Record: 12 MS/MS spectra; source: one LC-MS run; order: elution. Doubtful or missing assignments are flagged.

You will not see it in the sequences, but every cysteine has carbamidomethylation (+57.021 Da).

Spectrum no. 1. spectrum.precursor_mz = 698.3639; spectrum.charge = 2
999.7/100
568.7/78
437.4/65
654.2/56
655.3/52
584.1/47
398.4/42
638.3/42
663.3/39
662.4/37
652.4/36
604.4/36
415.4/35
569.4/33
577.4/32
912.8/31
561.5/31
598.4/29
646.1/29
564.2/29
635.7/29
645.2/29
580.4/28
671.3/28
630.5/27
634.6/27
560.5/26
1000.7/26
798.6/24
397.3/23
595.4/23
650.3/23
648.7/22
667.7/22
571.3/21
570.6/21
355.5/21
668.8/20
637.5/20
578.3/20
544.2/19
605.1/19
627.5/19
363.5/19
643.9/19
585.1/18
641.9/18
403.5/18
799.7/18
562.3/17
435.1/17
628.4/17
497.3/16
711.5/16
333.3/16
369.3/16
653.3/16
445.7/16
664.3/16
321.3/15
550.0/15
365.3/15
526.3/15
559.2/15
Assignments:
398.4 → y4
497.3 → y5 +V
798.6 → y8 +IST
912.8 → y9 +N
999.7 → y10 +S
604.4 → y12^2 +AH
397.3 → b4
711.5 → b7 +SNI
580.4 → b6-H2O
369.3 → a4
598.4 → b6 or y6
1000.7 → y10 isotope
Best match: STAHSNISTVSSAK(+6) (99%)

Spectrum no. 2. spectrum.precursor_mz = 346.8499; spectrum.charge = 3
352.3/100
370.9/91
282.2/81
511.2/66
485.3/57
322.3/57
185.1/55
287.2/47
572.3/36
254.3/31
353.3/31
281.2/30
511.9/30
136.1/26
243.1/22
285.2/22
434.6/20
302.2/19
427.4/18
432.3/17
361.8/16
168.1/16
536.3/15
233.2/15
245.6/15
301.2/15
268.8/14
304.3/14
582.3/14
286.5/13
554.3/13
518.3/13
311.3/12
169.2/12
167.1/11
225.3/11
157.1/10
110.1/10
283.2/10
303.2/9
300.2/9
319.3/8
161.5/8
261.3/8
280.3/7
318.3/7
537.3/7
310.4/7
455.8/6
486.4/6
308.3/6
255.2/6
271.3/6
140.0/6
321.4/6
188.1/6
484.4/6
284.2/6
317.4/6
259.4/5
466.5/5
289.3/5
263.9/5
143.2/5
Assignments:
185.1 → y1 +R(+10)
322.3 → y2 +H
485.3 → y3 +Y
572.3 → y4 +S
370.9 → y6^2 +AP
427.4 → y7^2 +L
455.8 → y8^2 +G
554.3 → b6
167.1 → y1-H2O
281.2 → b3-H2O
271.3 → a3
168.1 → b2-H2O or y1-NH3
304.3 → y2-H2O or y8^3
110.1 → immonium H
136.1 → immonium Y
486.4 → y3 isotope
Best match: QGLAPSYHR(+10) (99%)

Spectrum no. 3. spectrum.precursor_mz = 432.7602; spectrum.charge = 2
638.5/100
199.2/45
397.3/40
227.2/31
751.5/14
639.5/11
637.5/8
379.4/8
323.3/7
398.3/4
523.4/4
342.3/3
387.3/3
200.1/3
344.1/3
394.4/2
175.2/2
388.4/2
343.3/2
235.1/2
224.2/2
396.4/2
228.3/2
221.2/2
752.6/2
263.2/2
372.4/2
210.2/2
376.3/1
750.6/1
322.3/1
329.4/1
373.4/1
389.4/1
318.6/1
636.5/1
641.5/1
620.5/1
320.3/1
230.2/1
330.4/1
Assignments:
224.2 → y2 +AK(+6)
323.3 → y3 +V
394.4 → y4 +A
523.4 → y5 +E
638.5 → y6 +D
751.5 → y7 +L
227.2 → b2 +IL
342.3 → b3 +D
199.2 → a2
639.5 → y6 isotope
752.6 → y7 isotope
Best match: ILDEAVAK(+6) (99%)

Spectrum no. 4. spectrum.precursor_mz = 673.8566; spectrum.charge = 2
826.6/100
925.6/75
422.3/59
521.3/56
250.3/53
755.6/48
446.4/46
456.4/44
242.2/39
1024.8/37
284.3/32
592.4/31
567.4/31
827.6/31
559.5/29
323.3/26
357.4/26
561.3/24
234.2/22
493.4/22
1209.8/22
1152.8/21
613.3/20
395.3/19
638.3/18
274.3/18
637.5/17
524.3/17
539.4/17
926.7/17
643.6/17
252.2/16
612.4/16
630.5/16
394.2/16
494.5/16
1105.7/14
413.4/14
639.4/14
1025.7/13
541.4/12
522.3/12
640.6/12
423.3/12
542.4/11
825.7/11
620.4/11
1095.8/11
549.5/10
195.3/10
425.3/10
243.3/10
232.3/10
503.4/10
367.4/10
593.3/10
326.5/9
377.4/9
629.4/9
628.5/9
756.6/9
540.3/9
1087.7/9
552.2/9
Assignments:
242.2 → y2 +GR(+10)
357.4 → y3 +D
567.4 → y5 +PL
755.6 → y7 +TS
826.6 → y8 +A
925.6 → y9 +V
1024.8 → y10 +V
1095.8 → y11 +A
1152.8 → y12 +G
1209.8 → y13 +G
195.3 → b2 +HG
252.2 → b3 +G
323.3 → b4 +A
422.3 → b5 +V
521.3 → b6 +V
592.4 → b7 +A
1105.7 → b12
549.5 → y5-H2O
637.5 → y6-NH3
234.2 → b3-H2O
503.4 → b6-H2O
1087.7 → b12-H2O
394.2 → a5
493.4 → a6
423.3 → b5 isotope
522.3 → b6 isotope
593.3 → b7 isotope
756.6 → y7 isotope
827.6 → y8 isotope
926.7 → y9 isotope
1025.7 → y10 isotope
Best match: HGGAVVATSPLDGR(+10) (99%)

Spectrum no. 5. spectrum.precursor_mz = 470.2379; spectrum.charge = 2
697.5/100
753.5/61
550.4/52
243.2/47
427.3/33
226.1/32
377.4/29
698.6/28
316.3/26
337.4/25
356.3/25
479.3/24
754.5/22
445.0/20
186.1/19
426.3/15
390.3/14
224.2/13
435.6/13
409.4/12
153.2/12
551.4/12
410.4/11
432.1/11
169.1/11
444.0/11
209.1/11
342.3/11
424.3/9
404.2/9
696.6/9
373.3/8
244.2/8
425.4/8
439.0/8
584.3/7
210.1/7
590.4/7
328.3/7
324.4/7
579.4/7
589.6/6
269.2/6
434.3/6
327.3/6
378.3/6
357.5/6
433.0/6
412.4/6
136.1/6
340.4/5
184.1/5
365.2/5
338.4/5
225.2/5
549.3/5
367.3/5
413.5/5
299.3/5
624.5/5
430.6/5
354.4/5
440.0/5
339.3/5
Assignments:
153.2 → y1 +K(+6)
316.3 → y2 +Y
479.3 → y3 +Y
550.4 → y4 +A
697.5 → y5 +F
243.2 → b2 +NQ
390.3 → b3 +F
299.3 → y2-NH3
226.1 → b2-NH3
136.1 → immonium Y
551.4 → y4 isotope
698.6 → y5 isotope
Best match: NQFAYYK(+6) (99%)

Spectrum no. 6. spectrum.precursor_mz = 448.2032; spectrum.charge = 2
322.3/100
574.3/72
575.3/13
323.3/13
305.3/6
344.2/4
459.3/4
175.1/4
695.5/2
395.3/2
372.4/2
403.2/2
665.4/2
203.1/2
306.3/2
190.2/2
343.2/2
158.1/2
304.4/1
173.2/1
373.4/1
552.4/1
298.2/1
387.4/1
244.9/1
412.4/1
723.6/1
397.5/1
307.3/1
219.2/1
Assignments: nothing assigned
Best match: no peptide assigned

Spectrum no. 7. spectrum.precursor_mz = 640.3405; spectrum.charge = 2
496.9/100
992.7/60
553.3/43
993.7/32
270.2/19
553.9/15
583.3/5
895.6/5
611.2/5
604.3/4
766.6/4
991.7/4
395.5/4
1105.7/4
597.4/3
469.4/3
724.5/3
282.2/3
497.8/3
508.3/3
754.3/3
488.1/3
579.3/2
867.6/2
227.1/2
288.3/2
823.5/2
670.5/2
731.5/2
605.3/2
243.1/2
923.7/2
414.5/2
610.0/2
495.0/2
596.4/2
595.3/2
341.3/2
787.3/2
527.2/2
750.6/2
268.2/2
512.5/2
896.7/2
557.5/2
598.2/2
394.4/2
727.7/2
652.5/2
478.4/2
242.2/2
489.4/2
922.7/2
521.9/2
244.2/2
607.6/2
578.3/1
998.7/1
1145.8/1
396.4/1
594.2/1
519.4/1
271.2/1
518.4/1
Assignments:
282.2 → y2 +EK(+6)
395.5 → y3 +I
508.3 → y4 +L
766.6 → y6 +EE
895.6 → y7 +E
992.7 → y8 +P
496.9 → y8^2
1105.7 → y9 +L
553.3 → y9^2
288.3 → b3 +SSL
270.2 → b3-H2O
754.3 → b7-H2O
867.6 → b8-H2O
396.4 → y3 isotope
896.7 → y7 isotope
993.7 → y8 isotope
Best match: SSLPEEELIEK(+6) (99%)

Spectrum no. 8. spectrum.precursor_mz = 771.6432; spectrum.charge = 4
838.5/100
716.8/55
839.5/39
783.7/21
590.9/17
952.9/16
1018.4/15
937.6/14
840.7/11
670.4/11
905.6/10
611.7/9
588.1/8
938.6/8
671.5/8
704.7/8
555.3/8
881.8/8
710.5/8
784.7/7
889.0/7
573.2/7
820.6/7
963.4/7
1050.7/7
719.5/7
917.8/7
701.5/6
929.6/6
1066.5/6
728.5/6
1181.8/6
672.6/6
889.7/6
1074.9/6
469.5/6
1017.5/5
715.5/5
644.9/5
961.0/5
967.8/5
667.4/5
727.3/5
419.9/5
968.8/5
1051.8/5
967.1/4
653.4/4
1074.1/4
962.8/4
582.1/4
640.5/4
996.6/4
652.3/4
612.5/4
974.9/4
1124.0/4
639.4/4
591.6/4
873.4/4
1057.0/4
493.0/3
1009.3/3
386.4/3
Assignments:
670.4 → y6
838.5 → y8 +PA
937.6 → y9 +V
952.9 → y19^2
905.6 → y27^3
719.5 → b7
590.9 → b12^2
783.7 → b16^2
1074.1 → b22^2
653.4 → y6-NH3
839.5 → y8 isotope
938.6 → y9 isotope
Best match: PTTAPNHPPAPVPSSNPVASNLVPAPSSDHK (99%)

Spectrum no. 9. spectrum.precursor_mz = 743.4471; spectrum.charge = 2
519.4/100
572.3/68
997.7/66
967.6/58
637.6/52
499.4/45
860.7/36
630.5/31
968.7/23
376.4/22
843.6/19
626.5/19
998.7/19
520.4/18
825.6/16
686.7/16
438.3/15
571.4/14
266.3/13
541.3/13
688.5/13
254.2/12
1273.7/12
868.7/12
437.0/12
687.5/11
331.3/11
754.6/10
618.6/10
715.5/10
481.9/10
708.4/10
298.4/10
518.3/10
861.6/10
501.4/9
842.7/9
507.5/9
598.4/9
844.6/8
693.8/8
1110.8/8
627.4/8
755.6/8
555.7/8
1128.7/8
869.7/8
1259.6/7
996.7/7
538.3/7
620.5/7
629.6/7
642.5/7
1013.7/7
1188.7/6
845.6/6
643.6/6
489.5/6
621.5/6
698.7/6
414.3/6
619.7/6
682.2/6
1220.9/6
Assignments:
266.3 → y2 +LK(+6)
519.4 → y5 +PGV
618.6 → y6 +V
860.7 → y8 +QN
997.7 → y9 +H
499.4 → y9^2
1110.8 → y10 +I
637.6 → y11^2 +Y
376.4 → b3 +VLY
489.5 → b4 +I
626.5 → b5 +H
754.6 → b6 +Q
868.7 → b7 +N
967.6 → b8 +V
1220.9 → b11 +PGV
501.4 → y5-H2O
715.5 → y7-NH3
843.6 → y8-NH3
598.4 → a5
520.4 → y5 isotope
627.4 → b5 isotope
844.6 → y8-NH3 isotope
861.6 → y8 isotope
869.7 → b7 isotope
968.7 → b8 isotope
998.7 → y9 isotope
Best match: VLYIHQNVPGVLK(+6) (99%)

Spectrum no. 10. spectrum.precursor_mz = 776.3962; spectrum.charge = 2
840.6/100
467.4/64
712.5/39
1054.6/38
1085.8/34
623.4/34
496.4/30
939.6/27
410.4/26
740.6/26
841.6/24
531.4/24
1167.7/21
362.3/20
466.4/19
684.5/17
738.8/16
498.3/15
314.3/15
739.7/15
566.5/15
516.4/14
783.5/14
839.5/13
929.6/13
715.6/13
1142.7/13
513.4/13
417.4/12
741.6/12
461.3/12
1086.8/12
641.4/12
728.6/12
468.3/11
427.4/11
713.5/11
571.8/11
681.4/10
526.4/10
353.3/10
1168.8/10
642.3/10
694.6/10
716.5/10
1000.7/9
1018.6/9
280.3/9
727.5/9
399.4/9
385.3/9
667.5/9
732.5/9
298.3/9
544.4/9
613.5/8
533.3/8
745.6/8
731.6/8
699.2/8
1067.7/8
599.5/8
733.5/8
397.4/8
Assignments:
353.3 → y3 +PAR(+10)
410.4 → y4 +G
467.4 → y5 +G
566.5 → y6 +V
623.4 → y7 +G
783.5 → y8 +C
840.6 → y9 +G
939.6 → y10 +V
1054.6 → y11 +D
1167.7 → y12 +L
385.3 → b4
498.3 → b5 +L
613.5 → b6 +D
712.5 → b7 +V
929.6 → b9 +GC
1085.8 → b11 +GV
1142.7 → b12 +G
694.6 → b7-H2O
1067.7 → b11-H2O
684.5 → a7
468.3 → y5 isotope
713.5 → b7 isotope
841.6 → y9 isotope
1086.8 → b11 isotope
1168.8 → y12 isotope
Best match: GDLVLDVGCGVGGPAR(+10) (99%)

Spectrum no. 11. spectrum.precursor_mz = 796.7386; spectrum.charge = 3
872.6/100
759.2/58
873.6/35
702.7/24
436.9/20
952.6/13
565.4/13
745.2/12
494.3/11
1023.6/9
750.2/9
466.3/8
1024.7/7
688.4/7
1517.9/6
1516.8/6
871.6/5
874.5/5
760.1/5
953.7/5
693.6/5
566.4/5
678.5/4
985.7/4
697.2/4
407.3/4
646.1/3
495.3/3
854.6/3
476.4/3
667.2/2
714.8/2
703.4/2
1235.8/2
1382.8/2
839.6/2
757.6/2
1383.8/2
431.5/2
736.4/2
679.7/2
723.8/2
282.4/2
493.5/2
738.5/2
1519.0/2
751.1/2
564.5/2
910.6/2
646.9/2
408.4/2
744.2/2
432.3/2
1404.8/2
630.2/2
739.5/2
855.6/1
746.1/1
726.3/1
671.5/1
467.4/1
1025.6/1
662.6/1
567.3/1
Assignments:
466.3 → y4
678.5 → y6 +PD
872.6 → y8 +PP
436.9 → y8^2
985.7 → y9 +I
565.4 → b5
646.1 → b12^2
1516.8 → b14 +LI
759.2 → b14^2
854.6 → y8-H2O
693.6 → b13-H2O^2
750.2 → b14-H2O^2
702.7 → b13^2 or y19^3
467.4 → y4 isotope
566.4 → b5 isotope
679.7 → y6 isotope
855.6 → y8-H2O isotope
873.6 → y8 isotope
1517.9 → b14 isotope
Best match: APDFK(+6)PPSADEELIPPPDPESK(+6) (90%)

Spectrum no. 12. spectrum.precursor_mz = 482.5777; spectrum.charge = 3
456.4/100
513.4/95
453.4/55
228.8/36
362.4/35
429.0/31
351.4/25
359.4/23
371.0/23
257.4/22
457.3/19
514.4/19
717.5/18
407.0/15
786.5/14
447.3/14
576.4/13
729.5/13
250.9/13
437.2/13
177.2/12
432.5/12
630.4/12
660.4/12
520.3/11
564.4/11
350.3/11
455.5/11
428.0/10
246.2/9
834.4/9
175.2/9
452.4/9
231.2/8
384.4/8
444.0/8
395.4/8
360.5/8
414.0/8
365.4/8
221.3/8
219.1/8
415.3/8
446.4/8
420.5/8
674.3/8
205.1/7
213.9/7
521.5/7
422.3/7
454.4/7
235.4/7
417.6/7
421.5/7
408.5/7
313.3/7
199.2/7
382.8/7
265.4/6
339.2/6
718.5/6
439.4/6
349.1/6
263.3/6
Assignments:
175.2 → y1 +R
246.2 → y2 +A
456.4 → y4 +PL
228.8 → y4^2
513.4 → y5 +G
257.4 → y5^2
660.4 → y6 +F
717.5 → y7 +G
630.4 → b5
729.5 → b6 +V
365.4 → b6^2
786.5 → b7 +G
359.4 → y3 or y7^2
457.3 → y4 isotope
514.4 → y5 isotope
718.5 → y7 isotope
Best match: VN(deam)HDYVGFGPLAR (85%)

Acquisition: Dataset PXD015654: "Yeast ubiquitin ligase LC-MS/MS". The specimen is from Saccharomyces cerevisiae. The study screens for substrates of the yeast ubiquitin ligase Hrt3 (F-box subunit of the SCF complex) by combining SILAC quantitative proteomics with Hrt3 overexpression and knockout. Light- and heavy-labelled cultures are mixed, and ubiquitin conjugates or total lysates are separated by SDS-PAGE into gel slices for LC-MS/MS. Sample details: material: cells; medium: synthetic complete medium (SILAC light/heavy); time: early logarithmic phase. Enzyme used for proteolysis: trypsin. The spectra come from LTQ Orbitrap Velos, and fragmentation was by CID. Expect fragment mass errors of up to 0.5 m/z.